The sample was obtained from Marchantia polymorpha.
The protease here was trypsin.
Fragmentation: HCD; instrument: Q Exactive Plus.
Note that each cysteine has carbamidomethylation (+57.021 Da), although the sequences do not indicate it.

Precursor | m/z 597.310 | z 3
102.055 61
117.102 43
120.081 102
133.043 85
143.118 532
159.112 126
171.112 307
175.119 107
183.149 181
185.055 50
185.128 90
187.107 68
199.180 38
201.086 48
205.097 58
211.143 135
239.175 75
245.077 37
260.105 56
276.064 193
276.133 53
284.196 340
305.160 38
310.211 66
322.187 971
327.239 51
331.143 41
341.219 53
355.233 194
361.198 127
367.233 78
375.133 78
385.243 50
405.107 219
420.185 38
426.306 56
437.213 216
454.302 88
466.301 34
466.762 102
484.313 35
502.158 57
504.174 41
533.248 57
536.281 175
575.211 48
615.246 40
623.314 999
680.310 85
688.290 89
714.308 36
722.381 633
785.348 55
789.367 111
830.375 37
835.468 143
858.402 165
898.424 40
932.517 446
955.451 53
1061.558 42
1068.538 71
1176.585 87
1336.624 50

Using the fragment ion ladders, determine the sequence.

Precursor record: m/z 597.310 | charge 3+ | neutral mass 1788.908 Da.

y series (read from the C-terminus; start 19.018, water plus a proton):
y1 175.119: +156.101 = R
y2 322.187: +147.068 = F
y3 437.213: +115.026 = D
y4 536.281: +99.068 = V
y5 623.314: +87.033 = S
y6 722.381: +99.067 = V
y7 835.468: +113.087 = L/I
y8 932.517: +97.049 = P
y9 1061.558: +129.041 = E
y10 1176.585: +115.027 = D
y11 1336.624: +160.039 = C(+57.02)
From the final y ion to the full peptide (MH+): 453.29 = a stretch that the mass alone does not identify

b ions read from the N-terminal end; the starting point is a proton (1.007):
b2 171.112: +170.105 = a gap consistent with A + V, or G + L/I
b3 284.196: +113.084 = L/I
b4 355.233: +71.037 = A
b5 454.302: +99.069 = V
b ion 858.402: +404.100 = a stretch that the mass alone does not identify
b ion 955.451: +97.049 = P
b ion 1068.538: +113.087 = L/I

Putting the steps together: (170.105 Da)LAVCDEPLVSVDFR. This is not a full sequence. Leu and Ile weigh the same, so both are written L.

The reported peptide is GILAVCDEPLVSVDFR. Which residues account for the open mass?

The gap of 170.105 is GI, calculated 170.106.
Its calculated mass is 1788.908 Da, and the precursor gives 1788.908.

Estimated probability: 0.99
Ions assigned: 175.119 = y1 | 322.187 = y2 | 437.213 = y3 | 536.281 = y4 | 623.314 = y5 | 722.381 = y6 | 835.468 = y7 | 932.517 = y8 | 466.762 = y8++ | 1061.558 = y9 | 1176.585 = y10 | 1336.624 = y11 | 171.112 = b2 | 284.196 = b3 | 355.233 = b4 | 454.302 = b5 | 858.402 = b8 | 955.451 = b9 | 1068.538 = b10 | 305.160 = y2-NH3 | 420.185 = y3-NH3 | 143.118 = a2 | 327.239 = a4 | 426.306 = a5 | 159.112 = int. VS-CO | 183.149 = int. PL-CO | 185.128 = int. LA | 187.107 = int. VS | 211.143 = int. PL | 245.077 = int. DE | 260.105 = int. VC | 276.064 = int. CD | 310.211 = int. PLV | 331.143 = int. AVC | 375.133 = int. VCD | 405.107 = int. CDE | 502.158 = int. CDEP | 504.174 = int. VCDE | 102.055 = Imm-E | 120.081 = Imm-F | 133.043 = Imm-C(cam)